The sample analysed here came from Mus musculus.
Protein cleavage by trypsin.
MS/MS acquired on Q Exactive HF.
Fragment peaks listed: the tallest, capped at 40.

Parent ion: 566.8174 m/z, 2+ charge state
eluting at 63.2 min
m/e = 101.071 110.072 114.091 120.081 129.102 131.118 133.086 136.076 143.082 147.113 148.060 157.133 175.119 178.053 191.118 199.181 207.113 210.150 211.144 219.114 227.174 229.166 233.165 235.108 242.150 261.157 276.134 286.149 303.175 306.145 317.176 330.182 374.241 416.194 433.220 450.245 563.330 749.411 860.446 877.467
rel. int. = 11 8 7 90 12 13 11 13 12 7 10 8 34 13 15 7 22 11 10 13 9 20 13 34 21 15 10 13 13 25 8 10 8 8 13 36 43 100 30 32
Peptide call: AALQWLFQR 0.99
Mods: none
Chemical formula: C54H81N15O12
Calculated monoisotopic mass: 1131.6189 Da
Share of listed intensity explained: 62%
Backbone bonds with an ion: 7 of 8
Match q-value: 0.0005
Protein match: Monofunctional C1-tetrahydrofolate synthase, mitochondrial (Mthfd1l, Q3V3R1)
Taxon: Mus musculus
Measured neutral mass: 1131.620 Da
Specificity: one end was not made by the enzyme
Residues the ladder does not order: none
Matched peaks: y_1 +R = 175.12, y_2 +Q = 303.18, y_3 +F = 450.25, y_4 +L = 563.33, y_5 +W = 749.41, y_6 +Q = 877.47, b_2 +AA = 143.08, y_2-17 = 286.15, y_3-17 = 433.22, y_6-17 = 860.45, int. LF-28 = 233.17, int. LQ = 242.15, int. LF = 261.16, int. FQ = 276.13, Q immonium = 101.07, F immonium = 120.08